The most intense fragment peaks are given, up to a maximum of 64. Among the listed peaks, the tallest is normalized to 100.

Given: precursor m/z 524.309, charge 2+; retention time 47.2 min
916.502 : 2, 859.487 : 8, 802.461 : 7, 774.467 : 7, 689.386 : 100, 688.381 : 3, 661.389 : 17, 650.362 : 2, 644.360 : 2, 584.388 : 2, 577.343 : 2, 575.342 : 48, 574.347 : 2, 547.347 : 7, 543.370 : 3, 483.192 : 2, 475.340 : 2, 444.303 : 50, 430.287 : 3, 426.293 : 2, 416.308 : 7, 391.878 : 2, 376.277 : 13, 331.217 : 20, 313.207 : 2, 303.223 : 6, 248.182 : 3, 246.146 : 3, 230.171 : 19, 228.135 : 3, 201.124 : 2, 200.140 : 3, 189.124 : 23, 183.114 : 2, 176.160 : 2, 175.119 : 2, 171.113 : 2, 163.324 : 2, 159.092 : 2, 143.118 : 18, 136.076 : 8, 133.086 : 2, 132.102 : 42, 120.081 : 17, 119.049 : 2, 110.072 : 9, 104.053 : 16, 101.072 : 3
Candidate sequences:
1. [TMT6plex]-TLMNLGGL, probability 0.99
Modifications: a TMT 6/10/11-plex tag on the N-terminus | Monoisotopic mass: 1046.5997 Da | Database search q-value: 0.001 | Protein: Transgelin-2 (TAGLN2, P37802) | Position in protein: 128-135 | Species: Homo sapiens | Neutral mass: 1046.603 Da | Order taken from the database: none
Assignments: y1 (132.102), y2 (189.124), y3 (246.146), b1 (331.217), b2 (444.303), b3 (575.342), b4 (689.386), b5 (802.461), b6 (859.487), b7 (916.502), y2-18 (171.113), y3-18 (228.135), b2-18 (426.293), a1 (303.223), a2 (416.308), a3 (547.347), a4 (661.389), imm(M) (104.053), intact tag (230.171)

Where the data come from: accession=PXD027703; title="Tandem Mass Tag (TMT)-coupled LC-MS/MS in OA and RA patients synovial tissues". Sample organism: Homo sapiens. Recorded for this sample: run type: fraction series; material: synovial tissue; mixed groups: rheumatoid arthritis pools and osteoarthritis pools; extract: high pH reversed-phase peptide fraction. Protease for the digest: trypsin. The mass spectrometer used was Q Exactive, with HCD as the fragmentation method.